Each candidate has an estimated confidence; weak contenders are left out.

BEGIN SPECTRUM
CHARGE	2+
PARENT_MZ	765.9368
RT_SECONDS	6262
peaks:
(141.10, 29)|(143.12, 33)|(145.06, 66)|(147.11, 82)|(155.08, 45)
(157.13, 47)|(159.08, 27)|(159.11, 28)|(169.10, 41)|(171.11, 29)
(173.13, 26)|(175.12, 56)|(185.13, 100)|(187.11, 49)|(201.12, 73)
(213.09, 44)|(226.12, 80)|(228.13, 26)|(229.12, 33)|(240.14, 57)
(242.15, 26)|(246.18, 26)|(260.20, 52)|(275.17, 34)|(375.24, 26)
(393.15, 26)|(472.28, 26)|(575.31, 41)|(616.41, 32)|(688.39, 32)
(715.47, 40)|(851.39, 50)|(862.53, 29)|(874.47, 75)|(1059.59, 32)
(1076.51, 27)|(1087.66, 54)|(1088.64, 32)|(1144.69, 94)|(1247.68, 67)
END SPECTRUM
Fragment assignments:
y_1: 175.12
y_3: 375.24
y_5: 575.31
y_6: 688.39
y_7: 874.47
y_8: 1059.59
y_10: 1247.68
b_2: 185.13
b_5: 472.28
a_2: 157.13
Potential peptides:
  ALVSTK[Carbamidomethyl]WLAESIR - 0.90
Taxon: Rattus norvegicus | Residues the ladder does not order: A1-L2, S4-T5, A9-E10, S11-I12

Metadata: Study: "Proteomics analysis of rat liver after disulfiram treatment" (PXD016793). Origin (species): Rattus norvegicus. Sample details: strain: Sprague-Dawley; material: liver; treatment: disulfiram; dose: 100 mg/kg body weight; medium: standard diet; time: 12 weeks. Cleavage enzyme: trypsin. Spectra were recorded on Q Exactive using HCD fragmentation.